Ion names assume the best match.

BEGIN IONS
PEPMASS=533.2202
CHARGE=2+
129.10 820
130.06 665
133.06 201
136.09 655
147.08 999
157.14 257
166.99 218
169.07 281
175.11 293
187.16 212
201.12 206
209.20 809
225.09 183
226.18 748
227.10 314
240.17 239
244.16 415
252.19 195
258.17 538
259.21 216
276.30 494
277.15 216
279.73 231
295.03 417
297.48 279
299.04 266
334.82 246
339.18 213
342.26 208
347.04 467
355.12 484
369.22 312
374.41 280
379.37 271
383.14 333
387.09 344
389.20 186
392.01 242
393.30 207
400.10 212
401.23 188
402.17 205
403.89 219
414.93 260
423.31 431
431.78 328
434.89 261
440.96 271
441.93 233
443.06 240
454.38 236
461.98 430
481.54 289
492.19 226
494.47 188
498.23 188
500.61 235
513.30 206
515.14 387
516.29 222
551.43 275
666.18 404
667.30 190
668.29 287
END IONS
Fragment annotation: 147.08 = y1, 129.10 = y1-H2O, 276.30 = y2 or y4 2+, 666.18 = y5, 515.14 = b4, 369.22 = y6 2+, 551.43 = y4, 400.10 = b3, 667.30 = y5 isotope
Candidates, best first:
1) M[Oxidation]T[Phospho]ADFKEK: 0.99
Formula: C42H69N10O18PS
Calculated mass: 1064.4250 Da
Share of listed intensity explained: 20%
Backbone bonds with an ion: 4 of 7
Neutral mass: 1064.426 Da
Order not shown by the fragments: M1-T2, F5-E7

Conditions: The biological source of the sample is Mus musculus. Run on Orbitrap Fusion Lumos. MS2 resolution: low (0.5 m/z tolerance).